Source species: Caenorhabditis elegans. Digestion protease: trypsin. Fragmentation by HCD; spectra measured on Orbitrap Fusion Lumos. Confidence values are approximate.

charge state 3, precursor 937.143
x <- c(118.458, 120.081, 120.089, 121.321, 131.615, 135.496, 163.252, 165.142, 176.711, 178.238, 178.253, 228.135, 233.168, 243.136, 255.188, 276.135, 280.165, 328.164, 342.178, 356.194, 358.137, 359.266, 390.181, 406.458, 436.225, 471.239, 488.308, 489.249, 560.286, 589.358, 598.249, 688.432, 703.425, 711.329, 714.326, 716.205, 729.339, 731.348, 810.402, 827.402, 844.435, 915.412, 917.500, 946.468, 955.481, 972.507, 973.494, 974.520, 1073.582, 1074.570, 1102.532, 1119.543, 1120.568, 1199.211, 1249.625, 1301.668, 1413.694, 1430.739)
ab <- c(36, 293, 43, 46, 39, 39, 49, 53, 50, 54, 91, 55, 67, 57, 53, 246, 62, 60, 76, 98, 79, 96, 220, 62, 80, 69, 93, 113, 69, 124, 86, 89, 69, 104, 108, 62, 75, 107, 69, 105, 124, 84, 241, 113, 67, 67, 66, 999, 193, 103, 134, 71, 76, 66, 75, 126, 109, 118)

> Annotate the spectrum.
  359.266 y3 +LVK
  488.308 y4 +E
  589.358 y5 +T
  688.432 y6 +V
  917.500 y9 +GGD
  974.520 y10 +G
  1073.582 y11 +V
  1301.668 y13 +NN
  1430.739 y14 +E
  276.135 b2 +FQ
  390.181 b3 +N
  489.249 b4 +V
  731.348 b6 +QN
  844.435 b7 +I
  972.507 b8 +Q
  1119.543 b9 +F
  1413.694 y14-NH3
  471.239 b4-H2O
  714.326 b6-NH3
  827.402 b7-NH3
  955.481 b8-NH3
  1102.532 b9-NH3
  228.135 internal-VQ
  243.136 internal-IE
  328.164 internal-NNV
  342.178 internal-QNV
  356.194 internal-QNI
  358.137 internal-ENN
  120.081 imm(F)

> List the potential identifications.
FQNVQNIQFFIENNVGGGDVTELVK
Confidence in the match: confident, 99%

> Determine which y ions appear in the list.
y3, y4, y5, y6, y9, y10, y11, y13 and y14.

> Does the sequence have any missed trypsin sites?
The peptide contains none.